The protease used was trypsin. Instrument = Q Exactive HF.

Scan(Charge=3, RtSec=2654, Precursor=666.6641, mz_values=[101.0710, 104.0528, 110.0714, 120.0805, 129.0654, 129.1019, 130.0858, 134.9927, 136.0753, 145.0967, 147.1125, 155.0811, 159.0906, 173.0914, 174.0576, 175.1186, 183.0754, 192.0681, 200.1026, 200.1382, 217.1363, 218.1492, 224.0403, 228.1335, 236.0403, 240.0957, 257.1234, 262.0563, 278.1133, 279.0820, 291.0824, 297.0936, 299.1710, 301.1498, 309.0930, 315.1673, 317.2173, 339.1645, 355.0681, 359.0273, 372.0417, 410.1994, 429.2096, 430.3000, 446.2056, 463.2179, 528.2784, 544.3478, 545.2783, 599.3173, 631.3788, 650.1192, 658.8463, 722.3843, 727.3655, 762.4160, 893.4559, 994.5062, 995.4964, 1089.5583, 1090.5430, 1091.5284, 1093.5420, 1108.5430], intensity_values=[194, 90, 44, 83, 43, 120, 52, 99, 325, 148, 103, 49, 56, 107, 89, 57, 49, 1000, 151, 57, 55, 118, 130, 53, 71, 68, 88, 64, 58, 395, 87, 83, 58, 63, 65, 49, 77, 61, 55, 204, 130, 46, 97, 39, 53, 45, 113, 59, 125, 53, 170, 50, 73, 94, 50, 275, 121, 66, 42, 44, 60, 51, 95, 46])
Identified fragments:
* 147.11 = y1 +K
* 218.15 = y2 +A
* 317.22 = y3 +V
* 430.30 = y4 +L
* 544.35 = y5 +N
* 631.38 = y6 +S
* 762.42 = y7 +M
* 893.46 = y8 +M
* 994.51 = y9 +T
* 1108.54 = y10 +N
* 173.09 = b2 +TA
* 301.15 = b3 +Q
* 429.21 = b4 +Q
* 528.28 = b5 +V
* 599.32 = b6 +A
* 727.37 = b7 +Q
* 129.10 = y1-H2O
* 130.09 = y1-NH3
* 200.14 = y2-H2O
* 1090.54 = y10-H2O
* 1091.53 = y10-NH3
* 155.08 = b2-H2O
* 145.10 = a2
* 299.17 = internal QVA
* 315.17 = internal SNL
* 446.21 = internal MSNL
* 101.07 = immonium Q
* 104.05 = immonium M
* 136.08 = immonium Y
Putative peptide: TAQQVAQYNTMMSNLVAK
Match probability: 99%
Lower-ranked matches: none in contention
Formula: C84H140N24O28S2
Theoretical neutral mass: 1996.9710 Da
Precursor mass error: -0.3 ppm
Cleavages seen: 16 of 17
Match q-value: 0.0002